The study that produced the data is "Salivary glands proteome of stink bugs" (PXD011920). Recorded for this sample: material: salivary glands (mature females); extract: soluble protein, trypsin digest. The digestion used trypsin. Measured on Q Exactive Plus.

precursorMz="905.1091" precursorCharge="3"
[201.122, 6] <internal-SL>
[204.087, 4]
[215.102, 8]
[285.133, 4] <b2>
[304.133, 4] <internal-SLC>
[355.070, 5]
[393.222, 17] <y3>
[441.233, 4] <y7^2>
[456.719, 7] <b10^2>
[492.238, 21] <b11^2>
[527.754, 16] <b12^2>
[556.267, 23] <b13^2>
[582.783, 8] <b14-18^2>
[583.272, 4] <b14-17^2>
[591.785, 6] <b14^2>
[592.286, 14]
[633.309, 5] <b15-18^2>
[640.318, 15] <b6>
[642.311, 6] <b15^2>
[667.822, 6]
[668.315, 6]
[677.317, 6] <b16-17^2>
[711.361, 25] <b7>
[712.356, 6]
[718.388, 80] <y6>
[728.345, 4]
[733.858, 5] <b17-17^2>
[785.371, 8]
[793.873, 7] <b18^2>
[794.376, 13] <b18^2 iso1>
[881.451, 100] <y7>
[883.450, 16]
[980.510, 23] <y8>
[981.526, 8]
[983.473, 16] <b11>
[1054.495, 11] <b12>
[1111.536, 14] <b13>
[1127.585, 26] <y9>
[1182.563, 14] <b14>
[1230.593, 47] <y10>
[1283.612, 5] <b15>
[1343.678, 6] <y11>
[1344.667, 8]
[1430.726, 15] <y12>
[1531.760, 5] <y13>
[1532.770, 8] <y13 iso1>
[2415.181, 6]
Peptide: HFAGNLASGGAAGATSLCFVYPLDFAR, near certain
Modifications: none | Formula: C123H181N33O35S | Theoretical neutral mass: 2712.3119 Da | Error: -2.4 ppm | Intensity explained: 85% | Observed mass: 2712.305 Da